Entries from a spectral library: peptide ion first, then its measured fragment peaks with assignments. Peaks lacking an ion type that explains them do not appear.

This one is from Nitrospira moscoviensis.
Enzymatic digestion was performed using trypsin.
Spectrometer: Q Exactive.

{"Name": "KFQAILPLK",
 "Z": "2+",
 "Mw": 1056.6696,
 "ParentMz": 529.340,
 "productMz": [84.04,84.08,86.10,101.07,101.11,120.08,129.10,130.09,147.11,260.20,357.25,470.32,588.34,701.44],
 "RelativeIntensity": [11.5,100.0,79.8,17.0,9.7,37.8,89.6,18.9,36.3,8.3,32.4,9.8,10.3,8.1],
 "assignment": ["Q-NH3 immonium","K-NH3 immonium","L/I immonium","Q immonium","a1","F immonium","y1-H2O","y1-NH3","y1","y2","y3","y4","b5","b6"]}
Est. probability: 99%